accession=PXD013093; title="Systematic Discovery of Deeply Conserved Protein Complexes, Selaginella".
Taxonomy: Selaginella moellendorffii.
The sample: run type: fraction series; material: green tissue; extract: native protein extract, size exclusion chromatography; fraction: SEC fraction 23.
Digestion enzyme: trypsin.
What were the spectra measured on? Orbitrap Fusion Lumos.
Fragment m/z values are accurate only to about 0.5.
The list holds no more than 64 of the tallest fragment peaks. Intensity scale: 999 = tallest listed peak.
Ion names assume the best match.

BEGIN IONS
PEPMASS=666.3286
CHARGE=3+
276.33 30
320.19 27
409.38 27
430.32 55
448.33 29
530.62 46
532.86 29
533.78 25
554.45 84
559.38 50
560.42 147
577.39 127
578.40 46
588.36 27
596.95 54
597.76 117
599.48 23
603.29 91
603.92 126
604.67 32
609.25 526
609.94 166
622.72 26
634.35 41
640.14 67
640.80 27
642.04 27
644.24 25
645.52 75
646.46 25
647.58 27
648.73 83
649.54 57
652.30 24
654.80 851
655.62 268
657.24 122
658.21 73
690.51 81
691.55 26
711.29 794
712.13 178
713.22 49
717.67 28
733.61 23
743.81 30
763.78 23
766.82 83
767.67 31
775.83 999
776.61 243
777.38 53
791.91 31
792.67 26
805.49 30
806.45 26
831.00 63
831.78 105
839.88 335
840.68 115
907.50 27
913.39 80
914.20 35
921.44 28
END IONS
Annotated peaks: 654.80 -> y(11)^2, 711.29 -> y(12)^2 +L, 775.83 -> y(13)^2 +E, 839.88 -> y(14)^2 +Q, 913.39 -> y(15)^2 +F, 609.25 -> y(15)^3, 320.19 -> b(3) +GDF, 577.39 -> b(5) +QE, 690.51 -> b(12)^2, 578.40 -> b(5) 13C
Suggested sequence: GDFQELDQM[Oxidation]EAVKPFVK [confident, 99%]
Modified residues: oxidation on M9
Theoretical neutral mass: 1995.9612 Da
Precursor neutral mass: 1995.964 Da
Order not fixed by the main ion series: G1-D2, D7-V12, K13-K17